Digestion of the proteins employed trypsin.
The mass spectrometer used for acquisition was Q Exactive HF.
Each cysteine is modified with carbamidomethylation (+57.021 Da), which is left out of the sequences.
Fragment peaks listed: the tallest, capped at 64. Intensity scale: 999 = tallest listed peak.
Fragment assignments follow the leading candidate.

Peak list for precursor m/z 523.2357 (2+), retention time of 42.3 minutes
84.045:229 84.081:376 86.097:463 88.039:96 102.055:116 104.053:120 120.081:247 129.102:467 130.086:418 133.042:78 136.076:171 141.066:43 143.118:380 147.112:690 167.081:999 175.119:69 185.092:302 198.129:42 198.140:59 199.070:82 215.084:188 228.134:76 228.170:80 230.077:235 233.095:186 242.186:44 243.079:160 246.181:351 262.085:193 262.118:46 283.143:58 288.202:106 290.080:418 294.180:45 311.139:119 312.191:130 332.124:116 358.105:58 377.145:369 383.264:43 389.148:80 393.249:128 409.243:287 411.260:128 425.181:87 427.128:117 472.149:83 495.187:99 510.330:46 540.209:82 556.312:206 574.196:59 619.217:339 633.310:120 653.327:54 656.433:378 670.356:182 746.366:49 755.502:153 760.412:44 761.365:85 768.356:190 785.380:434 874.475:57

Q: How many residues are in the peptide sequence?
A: 8 residues long.

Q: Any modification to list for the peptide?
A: No, there is none to report.

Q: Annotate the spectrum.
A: 147.112 = y1 +K; 246.181 = y2 +V; 409.243 = y3 +Y; 556.312 = y4 +F; 670.356 = y5 +N; 785.380 = y6 +D; 129.102 = y1-H2O; 130.086 = y1-NH3; 228.170 = y2-H2O; 653.327 = y5-NH3; 768.356 = y6-NH3; 243.079 = b2-H2O; 358.105 = b3-H2O; 472.149 = b4-H2O; 619.217 = b5-H2O; 102.055 = a1; 233.095 = a2; 377.145 = internal DNF; 425.181 = internal NFY; 540.209 = internal DNFY; 84.045 = Imm-E-H2O; 84.081 = Imm-K-NH3; 88.039 = Imm-D; 104.053 = Imm-M; 120.081 = Imm-F; 136.076 = Imm-Y

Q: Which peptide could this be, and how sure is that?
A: EMDNFYVK (prob. 99%)

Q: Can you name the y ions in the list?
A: y1, y2, y3, y4, y5 and y6.